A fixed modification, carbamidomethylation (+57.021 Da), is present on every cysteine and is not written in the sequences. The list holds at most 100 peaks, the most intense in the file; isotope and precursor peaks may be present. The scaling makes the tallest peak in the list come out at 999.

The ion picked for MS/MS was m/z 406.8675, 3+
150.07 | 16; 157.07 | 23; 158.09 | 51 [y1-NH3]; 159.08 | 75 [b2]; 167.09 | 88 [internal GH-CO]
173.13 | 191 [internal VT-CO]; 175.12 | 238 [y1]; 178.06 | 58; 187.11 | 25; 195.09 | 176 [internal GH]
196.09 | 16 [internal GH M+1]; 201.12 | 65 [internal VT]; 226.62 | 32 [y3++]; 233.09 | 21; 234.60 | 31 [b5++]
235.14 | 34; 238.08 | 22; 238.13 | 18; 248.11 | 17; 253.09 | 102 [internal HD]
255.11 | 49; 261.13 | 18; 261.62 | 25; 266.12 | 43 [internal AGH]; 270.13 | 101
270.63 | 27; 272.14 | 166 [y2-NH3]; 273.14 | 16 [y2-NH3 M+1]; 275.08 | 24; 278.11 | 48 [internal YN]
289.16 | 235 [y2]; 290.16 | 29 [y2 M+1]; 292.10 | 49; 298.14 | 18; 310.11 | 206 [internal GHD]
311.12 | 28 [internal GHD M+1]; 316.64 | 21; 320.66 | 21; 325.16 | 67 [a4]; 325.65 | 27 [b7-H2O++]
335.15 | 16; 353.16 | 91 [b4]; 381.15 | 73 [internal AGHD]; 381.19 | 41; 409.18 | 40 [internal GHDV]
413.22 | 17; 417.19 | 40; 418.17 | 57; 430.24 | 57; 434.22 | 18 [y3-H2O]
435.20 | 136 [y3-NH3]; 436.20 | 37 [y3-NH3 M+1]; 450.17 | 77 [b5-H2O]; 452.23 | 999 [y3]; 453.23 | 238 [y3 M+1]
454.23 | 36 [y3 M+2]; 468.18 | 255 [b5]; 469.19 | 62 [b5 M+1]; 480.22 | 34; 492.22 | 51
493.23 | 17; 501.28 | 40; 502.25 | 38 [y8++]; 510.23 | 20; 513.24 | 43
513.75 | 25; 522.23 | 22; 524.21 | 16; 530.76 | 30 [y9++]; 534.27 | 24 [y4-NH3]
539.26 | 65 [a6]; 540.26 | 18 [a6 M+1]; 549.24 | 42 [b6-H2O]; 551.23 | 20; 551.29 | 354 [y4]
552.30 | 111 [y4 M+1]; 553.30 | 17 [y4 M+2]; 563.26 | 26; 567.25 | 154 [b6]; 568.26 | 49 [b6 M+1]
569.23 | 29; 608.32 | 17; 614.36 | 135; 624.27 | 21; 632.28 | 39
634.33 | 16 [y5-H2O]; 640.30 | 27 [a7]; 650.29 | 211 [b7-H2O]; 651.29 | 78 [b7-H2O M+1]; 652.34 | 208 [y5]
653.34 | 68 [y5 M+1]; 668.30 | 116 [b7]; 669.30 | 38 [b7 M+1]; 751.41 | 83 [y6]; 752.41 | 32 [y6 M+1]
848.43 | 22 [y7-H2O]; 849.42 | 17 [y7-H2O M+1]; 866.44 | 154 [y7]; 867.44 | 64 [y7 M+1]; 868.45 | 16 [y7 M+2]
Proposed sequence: SAGHDVTVYNR
Confidence: almost certain, 99%
Other candidates: none in contention
Modified residues: none
Formula: C51H79N17O18
Theoretical neutral mass: 1217.5789 Da
Precursor error: +1.5 ppm
Intensity explained: 82%
Backbone bonds with an ion: 9 of 10
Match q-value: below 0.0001
Protein: 6-phosphogluconate dehydrogenase domain protein (SPO0792, Q5LVB0)
Species: Ruegeria pomeroyi

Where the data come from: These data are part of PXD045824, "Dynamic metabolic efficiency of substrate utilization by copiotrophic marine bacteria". Species in the dataset: Alteromonas macleodii and Ruegeria pomeroyi DSS-3. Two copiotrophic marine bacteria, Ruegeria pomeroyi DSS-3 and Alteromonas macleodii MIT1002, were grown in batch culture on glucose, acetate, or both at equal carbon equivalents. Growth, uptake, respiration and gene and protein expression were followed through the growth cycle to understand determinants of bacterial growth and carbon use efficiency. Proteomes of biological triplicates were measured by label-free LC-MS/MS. Sample conditions: strain: DSS-3; material: cells; medium: acetate. Protease for the digest: trypsin. Spectra were acquired on Orbitrap Fusion.